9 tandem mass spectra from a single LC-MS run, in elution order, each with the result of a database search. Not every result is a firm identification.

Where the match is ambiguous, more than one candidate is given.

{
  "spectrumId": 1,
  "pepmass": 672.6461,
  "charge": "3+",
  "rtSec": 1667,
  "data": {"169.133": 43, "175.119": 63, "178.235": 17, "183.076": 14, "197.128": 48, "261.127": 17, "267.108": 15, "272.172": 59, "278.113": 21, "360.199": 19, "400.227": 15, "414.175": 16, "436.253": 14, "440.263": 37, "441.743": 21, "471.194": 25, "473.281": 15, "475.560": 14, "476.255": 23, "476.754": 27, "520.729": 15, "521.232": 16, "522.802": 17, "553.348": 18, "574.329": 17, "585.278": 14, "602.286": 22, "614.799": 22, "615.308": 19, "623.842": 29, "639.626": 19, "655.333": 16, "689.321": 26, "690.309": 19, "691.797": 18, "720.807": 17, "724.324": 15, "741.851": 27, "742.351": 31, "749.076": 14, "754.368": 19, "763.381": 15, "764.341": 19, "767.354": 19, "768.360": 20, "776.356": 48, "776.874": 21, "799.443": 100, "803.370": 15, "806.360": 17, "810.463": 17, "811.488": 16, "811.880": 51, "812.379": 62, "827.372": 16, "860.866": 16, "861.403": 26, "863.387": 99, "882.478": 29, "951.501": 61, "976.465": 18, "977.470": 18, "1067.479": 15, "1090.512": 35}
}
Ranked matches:
  VPVAS(ph)PSAHNISSSSGAPDR, probability 98%
Bonds covered: 10 of 19 | Measured neutral mass: 2014.916 Da | Order not fixed by the main ion series: V1-P2, A4-S5, P6-H9, S15-D19
Peak annotations:
* 175.119 = y1
* 602.286 = y6
* 689.321 = y7
* 776.356 = y8
* 863.387 = y9
* 976.465 = y10
* 1090.512 = y11
* 741.851 = y15²⁺
* 860.866 = y17²⁺
* 197.128 = b2
* 520.729 = b10²⁺
* 811.880 = y17-H3PO4²⁺
* 861.403 = y18-H3PO4²⁺
* 436.253 = b5-H3PO4
* 615.308 = b13-H3PO4²⁺
* 806.360 = b17-H2O²⁺
* 169.133 = a2
* 521.232 = b10²⁺ isotope
* 742.351 = y15²⁺ isotope
* 812.379 = y17-H3PO4²⁺ isotope
* 977.470 = y10 isotope

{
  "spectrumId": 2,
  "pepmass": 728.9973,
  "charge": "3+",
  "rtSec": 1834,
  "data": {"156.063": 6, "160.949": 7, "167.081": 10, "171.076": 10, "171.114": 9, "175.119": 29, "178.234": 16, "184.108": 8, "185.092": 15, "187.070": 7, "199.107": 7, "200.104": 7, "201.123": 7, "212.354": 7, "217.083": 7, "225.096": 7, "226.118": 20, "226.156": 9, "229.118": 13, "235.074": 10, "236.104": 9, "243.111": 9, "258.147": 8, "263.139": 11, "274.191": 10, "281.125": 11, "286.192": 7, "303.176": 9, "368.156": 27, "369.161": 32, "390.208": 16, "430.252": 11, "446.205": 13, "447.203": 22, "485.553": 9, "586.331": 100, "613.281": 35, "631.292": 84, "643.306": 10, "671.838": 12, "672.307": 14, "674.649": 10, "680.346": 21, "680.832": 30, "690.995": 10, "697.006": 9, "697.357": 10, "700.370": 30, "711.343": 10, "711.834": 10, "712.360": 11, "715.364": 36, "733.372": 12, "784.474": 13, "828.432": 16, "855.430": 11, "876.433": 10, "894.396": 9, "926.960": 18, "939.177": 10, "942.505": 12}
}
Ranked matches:
  SM(ox)ESLRQDS(ph)LNQNPVSQR, probability 50%
  SM(ox)ES(ph)LRQDSLNQNPVSQR, probability 40%
Too few site-determining ions to place the modification firmly.
Measured neutral mass: 2183.970 Da
Peak annotations for the first candidate:
* 175.119 = y1
* 303.176 = y2
* 390.208 = y3
* 586.331 = y5
* 700.370 = y6
* 828.432 = y7
* 235.074 = b2
* 926.960 = y16-H3PO4²⁺
* 171.076 = b2-CH4SO

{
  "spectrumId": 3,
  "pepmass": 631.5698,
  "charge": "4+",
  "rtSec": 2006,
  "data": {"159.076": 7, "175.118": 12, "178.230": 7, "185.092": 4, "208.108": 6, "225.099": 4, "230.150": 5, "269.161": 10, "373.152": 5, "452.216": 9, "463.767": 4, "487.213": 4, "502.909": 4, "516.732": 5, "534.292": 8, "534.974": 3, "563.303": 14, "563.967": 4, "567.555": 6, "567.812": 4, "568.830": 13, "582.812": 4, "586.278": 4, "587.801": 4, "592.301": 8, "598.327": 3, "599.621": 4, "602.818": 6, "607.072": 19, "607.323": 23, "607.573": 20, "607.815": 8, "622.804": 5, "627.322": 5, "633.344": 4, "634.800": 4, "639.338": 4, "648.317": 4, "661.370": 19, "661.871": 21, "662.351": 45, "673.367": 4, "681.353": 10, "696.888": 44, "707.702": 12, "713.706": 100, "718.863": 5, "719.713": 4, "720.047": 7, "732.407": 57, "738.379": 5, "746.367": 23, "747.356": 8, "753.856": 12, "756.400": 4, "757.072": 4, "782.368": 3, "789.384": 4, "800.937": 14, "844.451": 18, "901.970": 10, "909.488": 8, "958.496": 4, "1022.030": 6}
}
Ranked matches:
  GTKPGS(ph)LDSHAAGQPLPRPSVSQR, probability 80%
  GT(ph)KPGSLDSHAAGQPLPRPSVSQR, probability 20%
Too few site-determining ions to place the modification firmly.
Measured neutral mass: 2522.250 Da
Peak annotations for the first candidate:
* 175.118 = y1
* 673.367 = y6
* 463.767 = y8²⁺
* 568.830 = y10²⁺
* 661.370 = y12²⁺
* 696.888 = y13²⁺
* 732.407 = y14²⁺
* 800.937 = y15²⁺
* 534.292 = y15³⁺
* 844.451 = y16²⁺
* 563.303 = y16³⁺
* 901.970 = y17²⁺
* 958.496 = y18²⁺
* 639.338 = y18³⁺
* 746.367 = y21³⁺
* 159.076 = b2
* 909.488 = y8-NH3
* 269.161 = b3-H2O
* 738.379 = b8-H3PO4
* 607.072 = prec-H3PO4⁴⁺
* 185.092 = internal PS
* 225.099 = internal SH
* 230.150 = internal TK
* 607.323 = prec-H3PO4⁴⁺ isotope
* 607.573 = prec-H3PO4⁴⁺ 2nd isotope
* 661.871 = y12²⁺ isotope

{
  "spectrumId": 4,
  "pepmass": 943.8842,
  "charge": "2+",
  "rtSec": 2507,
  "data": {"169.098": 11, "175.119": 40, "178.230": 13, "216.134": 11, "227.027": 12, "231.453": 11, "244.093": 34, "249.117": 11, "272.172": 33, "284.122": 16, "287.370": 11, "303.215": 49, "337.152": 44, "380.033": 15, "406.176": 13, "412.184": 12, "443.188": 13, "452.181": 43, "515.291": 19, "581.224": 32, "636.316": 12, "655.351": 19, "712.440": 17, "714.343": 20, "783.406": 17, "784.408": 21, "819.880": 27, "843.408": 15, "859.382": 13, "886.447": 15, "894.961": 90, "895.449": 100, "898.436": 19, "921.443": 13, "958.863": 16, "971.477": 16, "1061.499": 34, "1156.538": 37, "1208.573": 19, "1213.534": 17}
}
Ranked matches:
  (pyro)-QPQDEFYDQAS(ph)PDKR, probability 99%
Bonds covered: 6 of 14 | Measured neutral mass: 1885.754 Da | Order not fixed by the main ion series: Q1-Q3, F6-S11, P12-D13
Peak annotations:
* 175.119 = y1
* 303.215 = y2
* 515.291 = y4
* 337.152 = b3
* 452.181 = b4
* 581.224 = b5
* 655.351 = y6-H3PO4
* 783.406 = y7-H3PO4
* 898.436 = y8-H3PO4
* 1061.499 = y9-H3PO4
* 1208.573 = y10-H3PO4

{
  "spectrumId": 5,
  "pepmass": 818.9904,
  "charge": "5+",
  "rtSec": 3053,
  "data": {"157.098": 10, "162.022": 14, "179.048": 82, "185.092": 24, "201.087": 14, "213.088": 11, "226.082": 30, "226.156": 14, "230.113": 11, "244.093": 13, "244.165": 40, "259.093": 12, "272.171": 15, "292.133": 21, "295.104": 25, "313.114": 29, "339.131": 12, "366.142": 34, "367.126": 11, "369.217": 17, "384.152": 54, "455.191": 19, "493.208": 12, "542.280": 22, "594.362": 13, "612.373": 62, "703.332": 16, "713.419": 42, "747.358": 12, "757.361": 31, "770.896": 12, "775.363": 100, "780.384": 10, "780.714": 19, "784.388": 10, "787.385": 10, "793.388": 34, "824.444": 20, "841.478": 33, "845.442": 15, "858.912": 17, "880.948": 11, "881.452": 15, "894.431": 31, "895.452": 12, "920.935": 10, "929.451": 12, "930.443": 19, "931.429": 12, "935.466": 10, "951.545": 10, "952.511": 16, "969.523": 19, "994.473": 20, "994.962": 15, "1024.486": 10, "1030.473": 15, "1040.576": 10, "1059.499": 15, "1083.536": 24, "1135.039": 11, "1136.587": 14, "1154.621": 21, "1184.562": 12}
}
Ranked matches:
  ENSAAPS(ph)PGRPQSAS(ph)PAKEEQKSETLVNAQQTPLGTPK, probability 20%
  ENS(ph)AAPSPGRPQSAS(ph)PAKEEQKSETLVNAQQTPLGTPK, probability 5%
  ENS(ph)AAPS(ph)PGRPQSASPAKEEQKSETLVNAQQTPLGTPK, probability 5%
Too few site-determining ions to place the modification firmly.
Measured neutral mass: 4089.916 Da
Peak annotations for the first candidate:
* 244.165 = y2
* 612.373 = y6
* 713.419 = y7
* 841.478 = y8
* 1040.576 = y10
* 1154.621 = y11
* 244.093 = b2
* 226.156 = y2-H2O
* 594.362 = y6-H2O
* 824.444 = y8-NH3
* 952.511 = y9-NH3
* 226.082 = b2-H2O
* 313.114 = b3-H2O
* 384.152 = b4-H2O
* 455.191 = b5-H2O
* 230.113 = internal SAA

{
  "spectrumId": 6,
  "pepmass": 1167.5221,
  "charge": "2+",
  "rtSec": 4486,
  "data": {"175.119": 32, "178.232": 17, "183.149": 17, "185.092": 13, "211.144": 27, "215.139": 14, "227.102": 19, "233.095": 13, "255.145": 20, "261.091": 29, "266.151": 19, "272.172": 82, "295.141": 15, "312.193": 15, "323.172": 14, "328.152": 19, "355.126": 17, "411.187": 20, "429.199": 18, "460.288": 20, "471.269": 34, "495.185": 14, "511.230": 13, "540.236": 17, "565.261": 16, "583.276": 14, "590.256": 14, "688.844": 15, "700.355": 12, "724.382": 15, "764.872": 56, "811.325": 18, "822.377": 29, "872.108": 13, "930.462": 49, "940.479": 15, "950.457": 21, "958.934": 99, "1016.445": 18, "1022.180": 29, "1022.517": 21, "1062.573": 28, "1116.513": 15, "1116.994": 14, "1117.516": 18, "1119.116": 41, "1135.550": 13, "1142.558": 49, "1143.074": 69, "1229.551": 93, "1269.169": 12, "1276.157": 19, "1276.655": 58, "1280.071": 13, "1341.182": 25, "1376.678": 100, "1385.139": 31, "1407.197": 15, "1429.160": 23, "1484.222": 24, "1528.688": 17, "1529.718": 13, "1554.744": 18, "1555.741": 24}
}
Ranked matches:
  SPVDSPVPASMFAPEPSS(ph)PGAAR, probability 45%
  SPVDSPVPASMFAPEPS(ph)SPGAAR, probability 20%
  PTGSSQDGSGELPT(ph)QEPSARPR, probability 5%
Measured neutral mass: 2333.030 Da
Peak annotations for the first candidate:
* 175.119 = y1
* 471.269 = y5
* 185.092 = b2
* 583.276 = b6
* 724.382 = y8-H3PO4
* 950.457 = y10-H3PO4
* 1554.744 = y16-H3PO4
* 266.151 = b3-H2O
* 565.261 = b6-H2O
* 1555.741 = y16-H3PO4 isotope

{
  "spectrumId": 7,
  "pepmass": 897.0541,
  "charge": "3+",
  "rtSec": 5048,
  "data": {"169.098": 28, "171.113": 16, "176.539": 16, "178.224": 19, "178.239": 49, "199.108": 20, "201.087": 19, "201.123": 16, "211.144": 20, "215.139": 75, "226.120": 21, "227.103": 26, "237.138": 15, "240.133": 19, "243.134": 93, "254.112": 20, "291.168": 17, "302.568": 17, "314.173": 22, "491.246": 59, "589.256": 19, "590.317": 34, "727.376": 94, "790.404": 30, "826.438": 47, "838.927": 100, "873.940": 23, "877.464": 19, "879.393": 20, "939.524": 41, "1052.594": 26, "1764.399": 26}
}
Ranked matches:
  LEASYS(ph)DS(ph)PPGEEDLLVHVAEGSK, probability 40%
  LEAS(ph)YSDS(ph)PPGEEDLLVHVAEGSK, probability 20%
  LEASY(ph)SDS(ph)PPGEEDLLVHVAEGSK, probability 15%
  LEAS(ph)YS(ph)DSPPGEEDLLVHVAEGSK, probability 5%
Too few site-determining ions to place the modification firmly.
Measured neutral mass: 2688.140 Da
Peak annotations for the first candidate:
* 291.168 = y3
* 491.246 = y5
* 590.317 = y6
* 727.376 = y7
* 826.438 = y8
* 939.524 = y9
* 1052.594 = y10
* 790.404 = y15²⁺
* 838.927 = y16²⁺
* 243.134 = b2
* 314.173 = b3
* 215.139 = a2
* 171.113 = internal VA
* 201.087 = internal EA

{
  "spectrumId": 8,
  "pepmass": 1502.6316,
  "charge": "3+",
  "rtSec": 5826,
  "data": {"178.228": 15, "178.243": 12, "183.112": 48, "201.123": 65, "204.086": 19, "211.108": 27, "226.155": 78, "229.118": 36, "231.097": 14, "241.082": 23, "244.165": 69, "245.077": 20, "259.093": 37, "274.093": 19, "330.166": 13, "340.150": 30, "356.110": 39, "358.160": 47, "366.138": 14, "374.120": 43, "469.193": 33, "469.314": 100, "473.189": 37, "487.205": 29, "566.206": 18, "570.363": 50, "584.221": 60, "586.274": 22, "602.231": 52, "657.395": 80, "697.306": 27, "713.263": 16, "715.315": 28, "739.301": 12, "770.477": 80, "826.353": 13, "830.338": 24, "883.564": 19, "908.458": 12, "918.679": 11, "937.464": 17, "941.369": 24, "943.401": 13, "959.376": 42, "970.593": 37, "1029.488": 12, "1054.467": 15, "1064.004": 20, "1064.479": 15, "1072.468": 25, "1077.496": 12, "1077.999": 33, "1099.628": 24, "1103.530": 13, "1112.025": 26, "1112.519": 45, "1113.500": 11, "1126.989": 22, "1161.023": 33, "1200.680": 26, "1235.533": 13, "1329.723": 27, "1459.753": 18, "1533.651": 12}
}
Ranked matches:
  EVEEDLDELYDSLEMYNPS(ph)DS(ph)GPEMEETESILSTPKPK, probability 65%
  EVEEDLDELYDSLEMY(ph)NPS(ph)DSGPEMEETESILSTPKPK, probability 10%
  EVEEDLDELYDS(ph)LEMYNPS(ph)DSGPEMEETESILSTPKPK, probability 5%
Too few site-determining ions to place the modification firmly.
Measured neutral mass: 4504.873 Da
Peak annotations for the first candidate:
* 244.165 = y2
* 469.314 = y4
* 570.363 = y5
* 657.395 = y6
* 770.477 = y7
* 883.564 = y8
* 970.593 = y9
* 1099.628 = y10
* 1200.680 = y11
* 1329.723 = y12
* 908.458 = y16²⁺
* 229.118 = b2
* 358.160 = b3
* 487.205 = b4
* 602.231 = b5
* 715.315 = b6
* 830.338 = b7
* 959.376 = b8
* 1072.468 = b9
* 1235.533 = b10
* 226.155 = y2-H2O
* 1161.023 = y21-H3PO4²⁺
* 211.108 = b2-H2O
* 340.150 = b3-H2O
* 469.193 = b4-H2O
* 584.221 = b5-H2O
* 697.306 = b6-H2O
* 941.369 = b8-H2O
* 1054.467 = b9-H2O
* 201.123 = a2
* 330.166 = a3
* 231.097 = internal ET
* 241.082 = internal EE-H2O
* 245.077 = internal ED
* 259.093 = internal EE
* 356.110 = internal EED-H2O
* 374.120 = internal EED
* 473.189 = internal VEED

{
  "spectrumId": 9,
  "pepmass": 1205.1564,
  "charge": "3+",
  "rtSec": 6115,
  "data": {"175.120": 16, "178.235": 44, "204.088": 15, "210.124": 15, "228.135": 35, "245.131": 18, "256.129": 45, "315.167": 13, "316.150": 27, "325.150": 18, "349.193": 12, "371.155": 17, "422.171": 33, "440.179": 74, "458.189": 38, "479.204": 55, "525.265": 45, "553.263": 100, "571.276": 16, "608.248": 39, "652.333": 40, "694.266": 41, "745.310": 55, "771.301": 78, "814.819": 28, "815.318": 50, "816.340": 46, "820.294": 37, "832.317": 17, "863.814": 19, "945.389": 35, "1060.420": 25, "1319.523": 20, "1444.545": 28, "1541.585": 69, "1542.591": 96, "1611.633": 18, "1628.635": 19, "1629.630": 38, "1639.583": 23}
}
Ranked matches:
  SSVSDLVNS(ph)LTSEMLMLSPGS(ph)EEDEAHEGC(cam)SR, probability 20%
  SS(ph)VSDLVNSLTSEMLMLSPGS(ph)EEDEAHEGC(cam)SR, probability 15%
  SSVSDLVNSLTS(ph)EMLMLSPGS(ph)EEDEAHEGC(cam)SR, probability 15%
  SSVS(ph)DLVNSLTSEMLMLSPGS(ph)EEDEAHEGC(cam)SR, probability 15%
Too few site-determining ions to place the modification firmly.
Measured neutral mass: 3612.447 Da
Peak annotations for the first candidate:
* 175.120 = y1
* 479.204 = y4
* 608.248 = y5
* 745.310 = y6
* 816.340 = y7
* 945.389 = y8
* 1060.420 = y9
* 1639.583 = y14
* 820.294 = y14²⁺
* 863.814 = y15²⁺
* 694.266 = y12-H3PO4²⁺
* 1444.545 = y13-H3PO4
* 1541.585 = y14-H3PO4
* 771.301 = y14-H3PO4²⁺
* 1628.635 = y15-H3PO4
* 814.819 = y15-H3PO4²⁺
* 256.129 = b3-H2O
* 458.189 = b5-H2O
* 571.276 = b6-H2O
* 245.131 = internal ML
* 316.150 = internal SDL
* 815.318 = y15-H3PO4²⁺ isotope
* 1542.591 = y14-H3PO4 isotope

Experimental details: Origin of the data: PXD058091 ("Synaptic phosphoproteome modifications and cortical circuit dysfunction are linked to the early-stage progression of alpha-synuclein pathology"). The origin of the sample is Mus musculus. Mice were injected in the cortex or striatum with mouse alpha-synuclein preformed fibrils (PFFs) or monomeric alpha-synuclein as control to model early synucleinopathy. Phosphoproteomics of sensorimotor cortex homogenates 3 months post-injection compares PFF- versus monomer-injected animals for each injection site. Conditions of this sample: strain: C57; material: sensorimotor cortex homogenate; treatment: monomeric alpha-synuclein (control); time: 3 months post-injection; extract: phosphopeptide enrichment (PolyMAC). The enzyme used for digestion was trypsin. Note that the data were acquired on Orbitrap Fusion Lumos with HCD fragmentation.